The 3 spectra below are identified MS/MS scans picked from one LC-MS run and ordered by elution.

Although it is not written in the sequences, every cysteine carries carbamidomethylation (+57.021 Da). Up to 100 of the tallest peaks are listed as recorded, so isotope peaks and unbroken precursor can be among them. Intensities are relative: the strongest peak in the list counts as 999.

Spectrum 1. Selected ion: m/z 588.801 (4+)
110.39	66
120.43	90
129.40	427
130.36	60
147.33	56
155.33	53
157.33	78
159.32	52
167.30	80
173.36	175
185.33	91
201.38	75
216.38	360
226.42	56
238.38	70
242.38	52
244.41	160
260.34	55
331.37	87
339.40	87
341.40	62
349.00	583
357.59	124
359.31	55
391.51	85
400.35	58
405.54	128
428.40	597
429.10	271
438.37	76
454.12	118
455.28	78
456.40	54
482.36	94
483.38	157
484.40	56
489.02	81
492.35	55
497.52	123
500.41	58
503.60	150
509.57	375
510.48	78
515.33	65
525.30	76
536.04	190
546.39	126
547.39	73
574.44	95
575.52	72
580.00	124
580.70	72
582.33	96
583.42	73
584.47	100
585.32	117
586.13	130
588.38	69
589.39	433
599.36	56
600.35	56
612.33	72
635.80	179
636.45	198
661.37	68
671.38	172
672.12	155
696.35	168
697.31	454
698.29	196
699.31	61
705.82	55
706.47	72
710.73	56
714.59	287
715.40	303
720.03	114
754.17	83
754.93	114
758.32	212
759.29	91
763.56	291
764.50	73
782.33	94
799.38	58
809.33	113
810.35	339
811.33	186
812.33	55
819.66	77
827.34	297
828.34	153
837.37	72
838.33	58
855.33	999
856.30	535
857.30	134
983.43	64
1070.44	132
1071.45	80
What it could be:
* QAYHVDLPSATVSKPPDSQSPK: 99%
Calculated mass: 2351.1757 Da | Bonds covered: 11 of 21 | Stretches of unproven order: Q1-V5, P8-S9, T11-V12, S18-K22
Peak identities: [(357.59, "b6(2+)"), (428.40, "y8(2+)"), (492.35, "y9(2+)"), (509.57, "y15(3+)"), (546.39, "y5"), (584.47, "p-18(4+)"), (585.32, "y11(2+) or y17(3+)"), (599.36, "b5"), (635.80, "y12(2+)"), (661.37, "y6"), (671.38, "y13(2+)"), (696.35, "b6-18"), (758.32, "y7"), (759.29, "y7+i"), (763.56, "y15(2+)"), (799.38, "a7"), (809.33, "b7-18"), (810.35, "b7-17"), (811.33, "b7-17+i"), (827.34, "b7"), (828.34, "b7+i"), (855.33, "y8"), (856.30, "y8+i"), (983.43, "y9"), (1070.44, "y10"), (1071.45, "y10+i")]

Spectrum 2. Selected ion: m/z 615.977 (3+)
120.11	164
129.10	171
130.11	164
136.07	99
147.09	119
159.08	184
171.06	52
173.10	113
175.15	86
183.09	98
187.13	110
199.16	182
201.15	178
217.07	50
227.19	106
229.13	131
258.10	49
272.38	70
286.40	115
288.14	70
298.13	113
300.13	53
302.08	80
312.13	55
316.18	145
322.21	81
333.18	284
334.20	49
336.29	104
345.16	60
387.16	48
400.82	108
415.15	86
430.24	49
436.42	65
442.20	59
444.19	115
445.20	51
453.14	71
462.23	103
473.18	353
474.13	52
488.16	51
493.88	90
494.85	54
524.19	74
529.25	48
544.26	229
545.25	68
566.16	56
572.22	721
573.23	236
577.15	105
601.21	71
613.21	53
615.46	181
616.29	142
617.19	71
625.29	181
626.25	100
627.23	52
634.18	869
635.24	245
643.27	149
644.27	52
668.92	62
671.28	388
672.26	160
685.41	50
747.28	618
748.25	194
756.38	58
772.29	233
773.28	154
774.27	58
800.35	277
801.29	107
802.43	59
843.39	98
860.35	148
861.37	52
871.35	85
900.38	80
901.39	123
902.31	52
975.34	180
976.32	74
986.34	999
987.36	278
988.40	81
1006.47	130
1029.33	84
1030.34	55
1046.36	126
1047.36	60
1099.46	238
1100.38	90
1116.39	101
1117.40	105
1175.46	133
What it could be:
* RMGQVVEADILGDEWK: 99%
Calculated mass: 1844.9091 Da | Bonds covered: 14 of 15 | Stretches of unproven order: R1-M2
Peak identities: [(129.10, "a1 or y1-18"), (147.09, "y1"), (159.08, "immonium W"), (173.10, "b3(2+)"), (288.14, "b2"), (333.18, "y2"), (336.29, "b6(2+)"), (345.16, "b3"), (400.82, "b7(2+)"), (444.19, "y3-18"), (462.23, "y3"), (473.18, "b4"), (474.13, "b4+i"), (488.16, "y8(2+)"), (493.88, "b9(2+)"), (544.26, "a5"), (572.22, "b5"), (573.23, "b5+i"), (577.15, "y4"), (634.18, "y5"), (643.27, "a6"), (671.28, "b6"), (672.26, "b6+i"), (747.28, "y6"), (748.25, "y6+i"), (772.29, "a7"), (800.35, "b7"), (801.29, "b7+i"), (860.35, "y7"), (861.37, "y7+i"), (871.35, "b8"), (975.34, "y8"), (976.32, "y8+i"), (986.34, "b9"), (987.36, "b9+i"), (1046.36, "y9"), (1047.36, "y9+i"), (1099.46, "b10"), (1100.38, "b10+i"), (1175.46, "y10")]

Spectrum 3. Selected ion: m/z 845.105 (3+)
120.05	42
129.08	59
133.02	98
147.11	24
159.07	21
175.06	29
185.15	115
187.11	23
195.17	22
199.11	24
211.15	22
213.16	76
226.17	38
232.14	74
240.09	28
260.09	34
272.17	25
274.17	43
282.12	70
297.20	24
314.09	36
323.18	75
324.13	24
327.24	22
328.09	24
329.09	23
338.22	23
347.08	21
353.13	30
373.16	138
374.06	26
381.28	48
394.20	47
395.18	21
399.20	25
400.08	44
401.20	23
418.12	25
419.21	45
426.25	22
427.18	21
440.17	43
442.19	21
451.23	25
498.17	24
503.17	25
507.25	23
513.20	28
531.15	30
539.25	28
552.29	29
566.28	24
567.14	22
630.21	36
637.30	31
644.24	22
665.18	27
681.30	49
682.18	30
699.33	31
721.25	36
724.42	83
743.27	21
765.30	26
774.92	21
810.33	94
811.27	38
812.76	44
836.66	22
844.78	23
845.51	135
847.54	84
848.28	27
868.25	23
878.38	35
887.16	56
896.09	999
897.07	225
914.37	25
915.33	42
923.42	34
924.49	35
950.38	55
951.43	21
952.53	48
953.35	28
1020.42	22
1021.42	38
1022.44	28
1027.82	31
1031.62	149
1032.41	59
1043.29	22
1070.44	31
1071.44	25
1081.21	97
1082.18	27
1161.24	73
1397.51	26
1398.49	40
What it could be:
* VLCVSALPPKAPDDFIEETLYR: 99%
Calculated mass: 2532.2934 Da | Bonds covered: 15 of 21 | Stretches of unproven order: V1-L2, S5-A6, P9-A11, P12-D14
Peak identities: [(120.05, "immonium F"), (175.06, "y1"), (185.15, "a2"), (195.17, "b2-18"), (213.16, "b2"), (338.22, "y2"), (373.16, "b3"), (374.06, "b3+i"), (451.23, "y3"), (552.29, "y4"), (630.21, "b6"), (681.30, "y5"), (699.33, "y11(2+)"), (743.27, "b7"), (810.33, "y6"), (811.27, "y6+i"), (847.54, "y14(2+)"), (896.09, "y15(2+)"), (923.42, "y7"), (952.53, "y16(2+)"), (1031.62, "y18(2+)"), (1070.44, "y8"), (1071.44, "y8+i"), (1081.21, "y19(2+)"), (1161.24, "y20(2+)"), (1397.51, "y11")]

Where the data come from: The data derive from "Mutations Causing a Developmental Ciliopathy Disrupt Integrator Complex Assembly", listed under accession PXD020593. The study covers Drosophila melanogaster and Homo sapiens. Sample details: strain: S2. Protein cleavage by trypsin. Note that the instrument was Orbitrap Fusion. Fragment tolerance: 0.5 m/z.